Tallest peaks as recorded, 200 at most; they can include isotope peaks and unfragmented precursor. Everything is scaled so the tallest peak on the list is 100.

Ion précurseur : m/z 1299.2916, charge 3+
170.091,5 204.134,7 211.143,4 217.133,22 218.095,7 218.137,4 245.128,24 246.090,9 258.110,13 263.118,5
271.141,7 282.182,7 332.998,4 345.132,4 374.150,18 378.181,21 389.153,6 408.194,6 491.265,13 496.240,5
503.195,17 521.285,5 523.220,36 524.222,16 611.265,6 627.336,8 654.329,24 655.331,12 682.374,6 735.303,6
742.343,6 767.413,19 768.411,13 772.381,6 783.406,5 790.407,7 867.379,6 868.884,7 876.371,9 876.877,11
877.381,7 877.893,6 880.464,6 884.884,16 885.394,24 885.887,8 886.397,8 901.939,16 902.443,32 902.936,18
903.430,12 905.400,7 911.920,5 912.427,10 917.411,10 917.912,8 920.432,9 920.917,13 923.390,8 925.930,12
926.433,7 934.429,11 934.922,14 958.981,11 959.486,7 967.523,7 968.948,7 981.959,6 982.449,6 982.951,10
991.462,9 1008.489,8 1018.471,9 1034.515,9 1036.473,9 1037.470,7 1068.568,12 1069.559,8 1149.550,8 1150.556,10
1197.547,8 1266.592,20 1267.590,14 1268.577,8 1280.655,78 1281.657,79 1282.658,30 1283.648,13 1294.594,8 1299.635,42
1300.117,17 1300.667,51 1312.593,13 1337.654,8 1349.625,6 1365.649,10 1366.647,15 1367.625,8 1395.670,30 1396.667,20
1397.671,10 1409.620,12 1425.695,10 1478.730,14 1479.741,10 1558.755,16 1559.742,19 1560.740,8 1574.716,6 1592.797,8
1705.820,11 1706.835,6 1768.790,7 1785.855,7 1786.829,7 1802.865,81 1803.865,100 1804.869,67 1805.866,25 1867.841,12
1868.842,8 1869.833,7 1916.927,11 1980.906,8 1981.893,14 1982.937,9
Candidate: NMQEPIALHEMDTSNGVLLPFYDPDTSIIYLC[Propionamide]GK 0.90
Formula: C173H267N41O55S3; Calculated monoisotopic mass: 3894.8518 Da; Error: +0.3 ppm; Bonds covered: 21 of 33; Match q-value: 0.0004; Protein's organism: Homo sapiens; Stretches of unproven order: N1-M2, P5-H9, E10-M11, T13-G16, P24-D25, S27-I28, G33-K34
Peak labels:
1803.865 → y15 13C
1802.865 → y15
1281.657 → y11 13C
1280.655 → y11
1804.869 → y15 13C2
523.220 → internal PFYD
902.443 → y15++ 13C
1282.658 → y11 13C2
1395.670 → y12
1805.866 → y15 13C3
654.329 → y5
378.181 → y3
1396.667 → y12 13C
1266.592 → a11
767.413 → y6
374.150 → b3
503.195 → b4
1558.755 → y13
524.222 → internal PFYD 13C
884.884 → b16++
901.939 → y15++
1267.590 → a11 13C
1981.893 → b18 13C
934.922 → b17++ 13C
768.411 → y6 13C
491.265 → y4
1068.568 → y9
655.331 → y5 13C
1867.841 → b17
1409.620 → b12
876.877 → b16-NH3++ 13C
1705.820 → y14
934.429 → b17++
1397.671 → y12 13C2
1034.515 → b9
876.371 → b16-NH3++
246.090 → b2
1294.594 → b11
1980.906 → b18
1868.842 → b17 13C
627.336 → internal PDTSII
967.523 → y8
218.095 → a2
1869.833 → b17 13C2
204.134 → y2
282.182 → internal PIA
1768.790 → b16
877.381 → b16-NH3++ 13C2
271.141 → internal NGV
1785.855 → y15-NH3
981.959 → b18-H2O++
408.194 → internal PFY
1706.835 → y14 13C
735.303 → internal PFYDPD

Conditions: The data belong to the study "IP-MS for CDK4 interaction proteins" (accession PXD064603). Source organism: Homo sapiens. Recorded for this sample: strain: HEK-293T; material: cells; genotype: Flag-CDK4 overexpression; treatment: anti-Flag immunoprecipitation; time: 48 h after transfection; extract: Flag M2-agarose pull-down, SDS-PAGE. Proteins were digested with trypsin. Data were collected with HCD fragmentation on Orbitrap Fusion Lumos.